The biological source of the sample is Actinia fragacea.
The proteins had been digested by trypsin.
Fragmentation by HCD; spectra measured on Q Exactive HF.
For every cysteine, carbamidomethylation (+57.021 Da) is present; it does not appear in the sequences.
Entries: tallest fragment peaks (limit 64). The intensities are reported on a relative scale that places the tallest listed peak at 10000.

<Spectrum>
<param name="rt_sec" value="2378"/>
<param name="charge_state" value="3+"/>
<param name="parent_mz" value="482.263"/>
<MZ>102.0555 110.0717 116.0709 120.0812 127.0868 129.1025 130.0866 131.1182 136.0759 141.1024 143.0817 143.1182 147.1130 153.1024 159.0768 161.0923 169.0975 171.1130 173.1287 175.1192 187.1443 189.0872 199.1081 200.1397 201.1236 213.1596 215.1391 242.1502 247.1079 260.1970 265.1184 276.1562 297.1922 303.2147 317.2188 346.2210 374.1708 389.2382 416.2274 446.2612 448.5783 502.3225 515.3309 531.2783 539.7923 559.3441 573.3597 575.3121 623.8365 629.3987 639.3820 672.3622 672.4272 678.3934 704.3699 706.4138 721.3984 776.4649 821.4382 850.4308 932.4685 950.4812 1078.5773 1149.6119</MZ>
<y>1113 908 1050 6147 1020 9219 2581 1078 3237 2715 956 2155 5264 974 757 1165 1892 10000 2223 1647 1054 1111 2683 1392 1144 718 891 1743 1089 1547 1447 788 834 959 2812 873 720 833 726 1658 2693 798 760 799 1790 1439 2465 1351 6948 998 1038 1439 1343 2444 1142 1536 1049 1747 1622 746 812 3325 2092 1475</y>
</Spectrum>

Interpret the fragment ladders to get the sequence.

The uncharged mass of the precursor at m/z 482.263 (3+) is 1443.767 Da.

y series | from C-terminus | start H2O + H+ (19.018):
y1 147.1130: +128.0952 = K
y2 260.1970: +113.0840 = L/I
y3 317.2188: +57.0218 = G
y4 446.2612: +129.0424 = E
y5 559.3441: +113.0829 = L/I
y6 706.4138: +147.0697 = F
y7 821.4382: +115.0244 = D
y8 950.4812: +129.0430 = E
y9 1078.5773: +128.0961 = K
y10 1149.6119: +71.0346 = A
From the end of the y ladder to the whole peptide (MH+): 295.16 = a gap, not read here

Sequence with mass gaps: [295.16 Da]AKEDFLEGLK. Any L could be I.

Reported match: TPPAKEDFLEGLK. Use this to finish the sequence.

- TPP: calculated 295.153, observed 295.16
The whole peptide comes to 1443.761 Da, against 1443.767 measured.

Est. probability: 99%
Peaks accounted for: E immonium (102.0555), F immonium (120.0812), y1-H2O (129.1025), y1-NH3 (130.0866), internal PA-CO (141.1024), y1 (147.1130), internal PA (169.0975), a2 (171.1130), b2 (199.1081), internal AK (200.1397), y2 (260.1970), internal PAK (297.1922), y3 (317.2188), y11 3+ (416.2274), y4 (446.2612), y12 3+ (448.5783), y9-NH3 2+ (531.2783), y9 2+ (539.7923), y5 (559.3441), y10 2+ (575.3121), y11 2+ (623.8365), y12 2+ (672.3622), y6 (706.4138), y7 (821.4382), y8-H2O (932.4685), y8 (950.4812), y9 (1078.5773), y10 (1149.6119)